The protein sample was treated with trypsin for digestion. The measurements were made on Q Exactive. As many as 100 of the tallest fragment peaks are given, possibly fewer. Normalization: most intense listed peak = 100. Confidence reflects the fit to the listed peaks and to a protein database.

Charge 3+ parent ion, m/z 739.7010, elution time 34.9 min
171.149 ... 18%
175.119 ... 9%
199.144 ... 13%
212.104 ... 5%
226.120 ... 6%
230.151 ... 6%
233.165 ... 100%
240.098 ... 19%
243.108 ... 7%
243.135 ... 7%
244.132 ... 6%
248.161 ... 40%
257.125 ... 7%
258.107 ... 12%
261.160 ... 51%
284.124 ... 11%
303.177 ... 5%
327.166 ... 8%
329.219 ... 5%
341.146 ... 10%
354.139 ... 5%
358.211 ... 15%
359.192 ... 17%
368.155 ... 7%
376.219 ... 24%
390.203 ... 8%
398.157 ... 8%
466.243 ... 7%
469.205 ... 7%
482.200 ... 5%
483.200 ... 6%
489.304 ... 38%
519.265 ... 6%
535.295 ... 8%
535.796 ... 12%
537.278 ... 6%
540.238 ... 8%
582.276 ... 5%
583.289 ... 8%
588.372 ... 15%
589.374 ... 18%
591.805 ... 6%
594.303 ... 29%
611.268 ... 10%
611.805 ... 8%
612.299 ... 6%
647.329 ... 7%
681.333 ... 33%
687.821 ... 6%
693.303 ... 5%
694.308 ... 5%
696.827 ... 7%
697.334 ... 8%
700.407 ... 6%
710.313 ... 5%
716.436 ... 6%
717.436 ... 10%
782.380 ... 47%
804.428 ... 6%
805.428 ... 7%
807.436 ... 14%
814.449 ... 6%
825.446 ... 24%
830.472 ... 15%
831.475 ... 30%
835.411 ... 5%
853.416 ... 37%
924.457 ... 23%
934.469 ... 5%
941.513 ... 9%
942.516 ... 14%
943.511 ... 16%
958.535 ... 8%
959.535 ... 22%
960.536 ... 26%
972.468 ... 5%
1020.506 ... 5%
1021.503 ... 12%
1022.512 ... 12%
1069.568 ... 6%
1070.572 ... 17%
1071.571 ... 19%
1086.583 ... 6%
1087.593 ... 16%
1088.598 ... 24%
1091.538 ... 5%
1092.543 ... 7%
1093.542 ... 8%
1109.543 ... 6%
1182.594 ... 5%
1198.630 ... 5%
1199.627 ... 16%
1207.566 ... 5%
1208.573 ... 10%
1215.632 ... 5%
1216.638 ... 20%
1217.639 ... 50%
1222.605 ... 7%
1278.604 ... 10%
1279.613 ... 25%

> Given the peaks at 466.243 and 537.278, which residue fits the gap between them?
That is a gap of 71.035, so it matches alanine (A) (residue mass 71.037).

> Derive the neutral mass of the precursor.
Applying (m/z − 1.00728) × 3 yields 2216.081 Da.

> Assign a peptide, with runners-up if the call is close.
VGSLPTQAAPGEGGAAATSGAYGAR, 99%

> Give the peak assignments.
782.380 -> y8; 853.416 -> y9; 681.333 -> y7; 594.303 -> y6; 825.446 -> b9; 924.457 -> y10; 807.436 -> b9-18; 284.124 -> internal-PGE; 341.146 -> internal-PGEG; 175.119 -> y1; 327.166 -> internal-PTQ; 697.334 -> y16^2 iso1; 696.827 -> y16^2; 1222.605 -> b14; 257.125 -> internal-GGAA; 469.205 -> internal-PGEGGA; 466.243 -> y4; 537.278 -> y5; 687.821 -> y16-18^2; 244.132 -> b3; 226.120 -> b3-18; 1109.543 -> y13; 835.411 -> y9-18; 303.177 -> y3; 1091.538 -> b12-17
Looks chimeric with: FLEQQNQVLQTK [z=2] - 248.161 -> y2; 261.160 -> b2; 376.219 -> y3; 390.203 -> b3; 489.304 -> y4; 588.372 -> y5; 830.472 -> y7; 958.535 -> y8; 1215.632 -> y10